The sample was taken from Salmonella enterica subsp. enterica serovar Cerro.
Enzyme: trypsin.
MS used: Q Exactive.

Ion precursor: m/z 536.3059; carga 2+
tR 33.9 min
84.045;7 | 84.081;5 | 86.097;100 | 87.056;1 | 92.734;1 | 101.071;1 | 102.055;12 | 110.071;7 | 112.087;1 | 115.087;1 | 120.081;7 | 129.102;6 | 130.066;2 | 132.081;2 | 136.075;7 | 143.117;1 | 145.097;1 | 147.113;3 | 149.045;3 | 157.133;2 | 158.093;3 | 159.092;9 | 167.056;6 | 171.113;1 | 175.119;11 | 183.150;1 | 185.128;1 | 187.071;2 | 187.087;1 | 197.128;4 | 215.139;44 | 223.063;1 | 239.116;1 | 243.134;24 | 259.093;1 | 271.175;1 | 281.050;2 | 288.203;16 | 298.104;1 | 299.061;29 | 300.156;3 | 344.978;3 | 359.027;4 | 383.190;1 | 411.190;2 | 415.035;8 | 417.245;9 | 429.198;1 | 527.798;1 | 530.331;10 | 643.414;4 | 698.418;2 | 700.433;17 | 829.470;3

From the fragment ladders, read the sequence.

The precursor sits at m/z 536.3059 with charge 2+, so the neutral mass is 1070.597 Da.

y series, reading in from the C-terminus, initial value water plus a proton (19.018):
y1 175.119: +156.101 = R
y2 288.203: +113.084 = L/I
y3 417.245: +129.042 = E
y4 530.331: +113.086 = L/I
y5 643.414: +113.083 = L/I
y6 700.433: +57.019 = G
y7 829.470: +129.037 = E
Spacing between the final y ion and MH+: 242.13 = a gap that could be E + L/I, or K + N

The b-ion series, read from the N-terminus, with a start of 1.007 (one proton):
b2 243.134: +242.127 = a gap that could be E + L/I, or K + N
b 429.198: +186.064 = a gap that could be W, or A + D, or E + G

These singly charged ions give only part of the sequence: <gap 242.127>EGLLELR. L = Leu or Ile.

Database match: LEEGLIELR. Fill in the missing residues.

The gap of 242.127 is LE, calculated 242.127.
The peptide's calculated mass is 1070.597 Da.

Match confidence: 99%
Explained peaks: y1 175.119 | y2 288.203 | y3 417.245 | y4 530.331 | y5 643.414 | y6 700.433 | y7 829.470 | b2 243.134 | b4 429.198 | y1-NH3 158.093 | y2-NH3 271.175 | b4-H2O 411.190 | a2 215.139 | p-NH3²⁺ 527.798 | internal-GL-CO 143.117 | internal-GL 171.113 | internal-EG 187.071 | internal-EE 259.093 | internal-EGL 300.156 | E-H2O immonium 84.045 | L/I immonium 86.097 | E immonium 102.055 | R-NH3 immonium 112.087